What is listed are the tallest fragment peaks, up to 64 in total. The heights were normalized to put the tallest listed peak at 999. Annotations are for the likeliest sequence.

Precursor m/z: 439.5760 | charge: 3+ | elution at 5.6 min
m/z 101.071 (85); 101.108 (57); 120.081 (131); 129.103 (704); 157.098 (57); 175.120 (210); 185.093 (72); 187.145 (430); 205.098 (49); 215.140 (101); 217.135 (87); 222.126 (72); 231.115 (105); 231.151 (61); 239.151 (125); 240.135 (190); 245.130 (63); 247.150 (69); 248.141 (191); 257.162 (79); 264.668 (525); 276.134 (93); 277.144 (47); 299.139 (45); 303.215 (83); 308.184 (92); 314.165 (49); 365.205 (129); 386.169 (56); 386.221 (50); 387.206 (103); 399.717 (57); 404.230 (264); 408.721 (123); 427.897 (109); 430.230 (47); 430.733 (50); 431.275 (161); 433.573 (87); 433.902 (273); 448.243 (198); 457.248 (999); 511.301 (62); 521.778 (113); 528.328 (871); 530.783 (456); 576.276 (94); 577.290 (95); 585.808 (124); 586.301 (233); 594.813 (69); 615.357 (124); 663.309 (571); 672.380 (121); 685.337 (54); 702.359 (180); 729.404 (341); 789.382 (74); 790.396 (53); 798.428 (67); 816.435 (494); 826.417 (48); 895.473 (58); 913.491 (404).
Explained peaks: 457.248 = y9++, 528.328 = y4+, 264.668 = y4++, 816.435 = y8+, 530.783 = y10++, 913.491 = y9+, 729.404 = y7+, 433.902 = precursor-NH3+++, 404.230 = b3+, 586.301 = y11-NH3++, 175.120 = y1+, 448.243 = y9-H2O++, 248.141 = internal-QF-CO, 240.135 = b2-NH3+, 702.359 = b7+, 431.275 = y3+, 120.081 = immonium F, 365.205 = y7++, 239.151 = b2-H2O+, 585.808 = y11-H2O++, 615.357 = y5+, 408.721 = y8++, 672.380 = y6+, 521.778 = y10-H2O++, 387.206 = b3-NH3+, 276.134 = internal-QF, 308.184 = y5++, 217.135 = internal-FP-CO, 433.573 = precursor-H2O+++, 101.071 = immonium Q, 303.215 = y2+, 257.162 = b2+, 185.093 = internal-PS, 594.813 = y11++, 798.428 = y8-H2O+, 245.130 = internal-FP, 511.301 = y4-NH3+, 895.473 = y9-H2O+, 157.098 = internal-PS-CO, 101.108 = a1+, 399.717 = y8-H2O++, 386.169 = internal-PSGGS, 685.337 = b7-NH3+, 386.221 = b3-H2O+, 314.165 = b6-H2O++, 299.139 = internal-PSGG
Sequences that fit:
  KQFPSGGSPQKR	confident, 99%
Monoisotopic mass: 1315.6997 Da; Error: +4.9 ppm; Bond coverage: 11 of 11; Protein match: Small ribosomal subunit protein uS12 (rpsL, A0A8S0XAM9); Location: 34-45; Order taken from the database: none

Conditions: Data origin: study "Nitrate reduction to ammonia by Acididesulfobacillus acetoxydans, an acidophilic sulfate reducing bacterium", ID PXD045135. The sample was sourced from Acididesulfobacillus acetoxydans. Cleavage enzyme: trypsin. MS2 spectra: HCD, acquired on Orbitrap Exploris 480.